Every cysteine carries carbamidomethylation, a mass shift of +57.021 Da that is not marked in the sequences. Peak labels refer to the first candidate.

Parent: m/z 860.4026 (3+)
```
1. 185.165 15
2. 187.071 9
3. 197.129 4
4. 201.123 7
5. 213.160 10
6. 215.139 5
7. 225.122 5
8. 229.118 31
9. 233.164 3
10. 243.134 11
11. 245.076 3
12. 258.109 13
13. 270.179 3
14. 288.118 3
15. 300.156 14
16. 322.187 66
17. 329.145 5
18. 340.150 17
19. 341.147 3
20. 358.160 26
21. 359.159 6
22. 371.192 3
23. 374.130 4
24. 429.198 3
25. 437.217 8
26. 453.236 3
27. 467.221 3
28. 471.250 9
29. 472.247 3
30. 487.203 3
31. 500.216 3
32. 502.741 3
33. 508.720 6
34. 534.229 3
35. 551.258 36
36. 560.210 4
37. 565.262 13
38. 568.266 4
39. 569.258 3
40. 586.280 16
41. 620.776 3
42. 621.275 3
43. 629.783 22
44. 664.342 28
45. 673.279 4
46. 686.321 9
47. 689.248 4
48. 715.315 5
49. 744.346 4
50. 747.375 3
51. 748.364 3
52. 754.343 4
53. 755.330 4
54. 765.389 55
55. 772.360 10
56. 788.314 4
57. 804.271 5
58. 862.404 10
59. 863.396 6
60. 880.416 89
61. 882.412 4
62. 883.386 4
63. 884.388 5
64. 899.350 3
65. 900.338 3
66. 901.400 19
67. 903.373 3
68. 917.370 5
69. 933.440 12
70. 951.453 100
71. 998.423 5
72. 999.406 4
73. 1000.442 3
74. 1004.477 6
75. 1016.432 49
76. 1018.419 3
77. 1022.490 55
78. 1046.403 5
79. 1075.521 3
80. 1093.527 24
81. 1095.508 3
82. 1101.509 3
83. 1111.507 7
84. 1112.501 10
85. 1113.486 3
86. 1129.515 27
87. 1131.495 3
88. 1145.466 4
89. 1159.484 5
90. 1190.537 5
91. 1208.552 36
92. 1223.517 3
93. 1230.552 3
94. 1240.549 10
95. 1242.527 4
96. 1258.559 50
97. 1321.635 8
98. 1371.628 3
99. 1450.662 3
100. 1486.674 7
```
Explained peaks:
- 185.165: a2
- 187.071: DA internal
- 197.129: TI-H2O internal
- 201.123: DL-CO internal
- 213.160: b2
- 215.139: TI internal
- 225.122: LE-H2O internal
- 229.118: DL internal
- 243.134: LE internal
- 245.076: ED internal
- 258.109: DAA internal
- 270.179: b3
- 288.118: ADT internal
- 300.156: IDA internal
- 322.187: y2
- 329.145: DAAA internal
- 340.150: EDL-H2O internal
- 358.160: EDL internal
- 359.159: AADT internal
- 371.192: IDAA internal
- 374.130: GSND internal
- 429.198: EIDA internal
- 437.217: y3
- 467.221: y8-H2O 2+
- 487.203: EDLE internal
- 502.741: y9-H2O 2+
- 534.229: y4-NH3
- 551.258: y4
- 569.258: b6-NH3
- 586.280: b6
- 664.342: y5
- 747.375: y6-H2O
- 748.364: y6-NH3
- 755.330: b7-NH3
- 765.389: y6
- 772.360: b7
- 862.404: y7-H2O
- 863.396: y7-NH3
- 880.416: y7
- 883.386: b8-H2O
- 901.400: b8
- 933.440: y8-H2O
- 951.453: y8
- 998.423: b9-H2O
- 999.406: b9-NH3
- 1004.477: y9-H2O
- 1016.432: b9
- 1022.490: y9
- 1075.521: y10-H2O
- 1093.527: y10
- 1111.507: b10-H2O
- 1129.515: b10
- 1190.537: y11-H2O
- 1208.552: y11
- 1240.549: b11-H2O
- 1258.559: b11
- 1321.635: y12
- 1486.674: b13
Ranking: {"LVGSNDWEDLEIDAAADTINDFR": "99%"}
Mods: none
Monoisotopic mass: 2578.1823 Da
Mass error: +1.4 ppm
Share of listed intensity explained: 83%
Bonds covered: 18 of 22
Protein: glutathione transferase (PSYICH_LOCUS2008, A0A9P0G7A7)
Order not fixed by the main ion series: L1-V2, S4-D6, F22-R23

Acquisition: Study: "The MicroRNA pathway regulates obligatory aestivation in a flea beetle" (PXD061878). The sample comes from Psylliodes chrysocephalus. Sample details: material: whole body, adult females (pool of 4). The protein sample was treated with trypsin for digestion. The instrument in this experiment was Q Exactive; ions were fragmented by HCD.